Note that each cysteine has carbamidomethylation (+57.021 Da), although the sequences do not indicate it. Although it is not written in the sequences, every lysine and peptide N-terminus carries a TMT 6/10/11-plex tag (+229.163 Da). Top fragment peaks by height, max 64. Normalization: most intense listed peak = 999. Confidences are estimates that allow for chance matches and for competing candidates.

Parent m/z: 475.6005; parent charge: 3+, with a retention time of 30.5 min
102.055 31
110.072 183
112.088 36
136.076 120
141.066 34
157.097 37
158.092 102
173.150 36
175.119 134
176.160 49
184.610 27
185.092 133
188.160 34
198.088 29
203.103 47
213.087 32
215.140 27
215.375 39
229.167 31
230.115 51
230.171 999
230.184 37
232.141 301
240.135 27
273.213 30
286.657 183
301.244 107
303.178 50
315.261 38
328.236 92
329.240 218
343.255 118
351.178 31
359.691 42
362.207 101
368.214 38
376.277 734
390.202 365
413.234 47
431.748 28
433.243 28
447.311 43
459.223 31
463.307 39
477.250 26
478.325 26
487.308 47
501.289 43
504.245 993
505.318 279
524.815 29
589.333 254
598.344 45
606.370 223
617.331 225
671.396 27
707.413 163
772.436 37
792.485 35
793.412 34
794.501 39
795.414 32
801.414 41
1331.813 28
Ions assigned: 376.277: y(1), 505.318: y(2), 606.370: y(3), 707.413: y(4), 390.202: b(1), 504.245: b(2), 617.331: b(3), 487.308: y(2)-18, 801.414: b(5)-18, 362.207: a(1), 589.333: a(3), 185.092: int TT-18, 203.103: int TT, 215.140: int IT, 102.055: imm E, 230.171: tag ion
Potential peptides: {"CNITTTEK": "99%"}
Calculated monoisotopic mass: 1423.7747 Da
Bond coverage: 7 of 7
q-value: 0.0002
From protein: Titin (Ttn, A2ASS6)
Protein's organism: Mus musculus
Measured neutral mass: 1423.780 Da
Residues whose order the peaks leave open: none

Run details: organism=Mus musculus. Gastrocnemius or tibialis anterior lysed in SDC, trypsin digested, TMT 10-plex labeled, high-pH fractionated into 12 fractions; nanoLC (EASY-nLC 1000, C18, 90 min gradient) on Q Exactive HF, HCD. Recorded for this sample: material: skeletal muscle. Protease: trypsin. Acquisition instrument: Q Exactive HF.